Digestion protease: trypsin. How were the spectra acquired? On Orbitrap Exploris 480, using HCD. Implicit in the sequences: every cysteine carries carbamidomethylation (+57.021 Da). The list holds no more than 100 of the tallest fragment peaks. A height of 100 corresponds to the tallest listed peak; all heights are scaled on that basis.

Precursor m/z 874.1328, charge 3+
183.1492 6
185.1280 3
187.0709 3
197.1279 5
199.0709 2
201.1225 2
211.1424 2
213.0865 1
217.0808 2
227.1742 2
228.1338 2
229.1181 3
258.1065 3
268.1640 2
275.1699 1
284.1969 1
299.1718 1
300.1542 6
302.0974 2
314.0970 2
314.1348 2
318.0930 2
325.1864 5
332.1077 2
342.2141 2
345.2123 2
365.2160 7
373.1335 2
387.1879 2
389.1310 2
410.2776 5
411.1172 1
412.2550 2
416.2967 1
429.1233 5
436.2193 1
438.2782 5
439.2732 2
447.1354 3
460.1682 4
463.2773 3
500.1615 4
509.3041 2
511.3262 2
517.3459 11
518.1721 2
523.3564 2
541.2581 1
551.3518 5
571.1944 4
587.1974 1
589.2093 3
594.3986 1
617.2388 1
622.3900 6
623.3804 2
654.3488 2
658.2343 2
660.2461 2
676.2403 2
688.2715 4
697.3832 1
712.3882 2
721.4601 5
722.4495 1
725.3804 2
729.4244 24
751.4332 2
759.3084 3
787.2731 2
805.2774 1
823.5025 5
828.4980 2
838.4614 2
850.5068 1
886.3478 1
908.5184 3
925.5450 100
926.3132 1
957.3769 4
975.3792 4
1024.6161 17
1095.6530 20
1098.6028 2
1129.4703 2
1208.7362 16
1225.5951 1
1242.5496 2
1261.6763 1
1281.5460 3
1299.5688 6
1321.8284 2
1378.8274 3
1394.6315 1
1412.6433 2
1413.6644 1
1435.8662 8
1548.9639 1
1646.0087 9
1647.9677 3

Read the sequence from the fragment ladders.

The 3+ precursor ion, m/z 874.1328, has neutral mass 2619.377 Da.

y series (read from the C-terminus; start 19.018, water plus a proton):
y? 416.2967: +397.2789 = a gap, not read here
y? 517.3459: +101.0492 = T
y? 729.4244: +212.0785 = a mass that would fit D + P
y? 828.4980: +99.0736 = V
y? 925.5450: +97.0470 = P
y? 1024.6161: +99.0711 = V
y? 1095.6530: +71.0369 = A
y? 1208.7362: +113.0832 = L/I
y? 1321.8284: +113.0922 = L/I
y? 1435.8662: +114.0378 = a mass that would fit N, or G + G
y? 1548.9639: +113.0977 = L/I
y? 1646.0087: +97.0448 = P
How far from the last y ion to MH+? 974.38 = a gap, not read here

Reading from the N-terminal end, the b series starts at a proton (1.007):
b? 300.1542: +299.1469 = a mass that would fit L/I + W
b? 387.1879: +87.0337 = S
b? 617.2388: +230.0509 = a mass that would fit D + D
b? 688.2715: +71.0327 = A
b? 759.3084: +71.0369 = A
b? 975.3792: +216.0708 = a mass that would fit D + T, or E + S
b? 1242.5496: +267.1704 = a gap, not read here
b? 1299.5688: +57.0192 = G
b? 1412.6433: +113.0745 = L/I

Joining the ladders at b 1242.5496 and y 1435.8662: 57.02 = G

Combined: {299.1469}S{230.0509}AA{216.0708}PLGGLLAVPV{212.0785}T{397.2789}. These steps give only the mass of each gap. Mass does not tell L from I, so L stands for either.

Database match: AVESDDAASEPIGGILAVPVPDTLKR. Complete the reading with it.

AVE accounts for the 299.1469 gap (calc. 299.148).
DD accounts for the 230.0509 gap (calc. 230.054).
SE accounts for the 216.0708 gap (calc. 216.075).
PD accounts for the 212.0785 gap (calc. 212.080).
LKR accounts for the 397.2789 gap (calc. 397.280).
Its calculated mass is 2619.376 Da, and the precursor gives 2619.377.

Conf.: very high, 99%
Ion assignments:
y8+	925.5450
y6+	729.4244
y10+	1095.6530
y9+	1024.6161
y11+	1208.7362
y4+	517.3459
y16+	1646.0087
y14+	1435.8662
y6++	365.2160
int(PI-CO)	183.1492
b14+	1299.5688
b3+	300.1542
y16++	823.5025
int(VP)	197.1279
int(PIGGIL)	551.3518
int(PIGG)	325.1864
b10+	975.3792
b10-H2O+	957.3769
b7+	688.2715
int(LA)	185.1280
y13+	1378.8274
y8-NH3+	908.5184
int(DA)	187.0709
int(ESDD)	447.1354
y8++	463.2773
b14-H2O+	1281.5460
int(VE)	229.1181
b8+	759.3084
int(DAA)	258.1065
int(SDD)	318.0930
int(ES-H2O)	199.0709
int(PIG)	268.1640
y6-NH3+	712.3882
int(SEP)	314.1348
int(ESD-H2O)	314.0970
int(IGG)	228.1338
int(DDAA)	373.1335
y12+	1321.8284
b15+	1412.6433
y7+	828.4980
int(ES)	217.0808
int(ESD)	332.1077
int(DDA)	302.0974
b4+	387.1879
int(PI)	211.1424
int(IL)	227.1742
b13+	1242.5496
int(VE-CO)	201.1225
int(SDDA)	389.1310
int(GIL)	284.1969
y15+	1548.9639
b15-H2O+	1394.6315
y3+	416.2967
b6+	617.2388
int(PD)	213.0865